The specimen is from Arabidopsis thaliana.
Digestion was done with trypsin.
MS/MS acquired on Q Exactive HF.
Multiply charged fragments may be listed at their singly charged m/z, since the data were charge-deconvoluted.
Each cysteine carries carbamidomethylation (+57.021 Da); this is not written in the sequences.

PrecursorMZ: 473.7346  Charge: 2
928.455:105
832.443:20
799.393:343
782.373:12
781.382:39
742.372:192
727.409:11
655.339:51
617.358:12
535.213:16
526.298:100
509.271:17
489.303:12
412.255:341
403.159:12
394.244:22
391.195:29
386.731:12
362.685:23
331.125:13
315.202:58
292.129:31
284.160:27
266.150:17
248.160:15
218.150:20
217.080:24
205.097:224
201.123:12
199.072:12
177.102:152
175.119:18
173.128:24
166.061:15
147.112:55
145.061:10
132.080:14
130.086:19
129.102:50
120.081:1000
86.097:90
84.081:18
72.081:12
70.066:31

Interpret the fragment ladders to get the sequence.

The precursor ion (m/z 473.7346, charge 2+) has a neutral mass of 945.455 Da.

y ions: C-terminus first, starting mass water plus a proton (19.018):
y1 147.112: +128.094 = K
y2 218.150: +71.038 = A
y3 315.202: +97.052 = P
y4 412.255: +97.053 = P
y5 526.298: +114.043 = N
y6 655.339: +129.041 = E
y7 742.372: +87.033 = S
y8 799.393: +57.021 = G
Step from the final y ion to the whole peptide (MH+): 147.07 = F

Beginning at a proton (1.007), read the b ions from the N-terminus:
b2 205.097: +204.090 = tentatively F + G, order unknown
b3 292.129: +87.032 = S
b5 535.213: +243.084 = tentatively D + Q, or E + N, or G + W, order unknown

So the match is FGSENPPAK, and its mass works out to 945.456 Da.

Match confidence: 99%
Peak labels:
y1 +K: 147.112
y2 +A: 218.150
y3 +P: 315.202
y4 +P: 412.255
y5 +N: 526.298
y6 +E: 655.339
y7 +S: 742.372
y8 +G: 799.393
b2 +FG: 205.097
b3 +S: 292.129
b5 +EN: 535.213
y1-H2O: 129.102
y1-NH3: 130.086
y2-NH3: 201.123
y4-H2O: 394.244
y5-NH3: 509.271
y7-H2O^2: 362.685
y8-H2O: 781.382
y8-NH3: 782.373
y8-H2O^2: 391.195
b4-H2O: 403.159
a2: 177.102
internal-GS: 145.061
internal-SE-H2O: 199.072
internal-SE: 217.080
internal-PPA: 266.150
internal-SEN: 331.125
imm. P: 70.066
imm. K-NH3: 84.081
imm. F: 120.081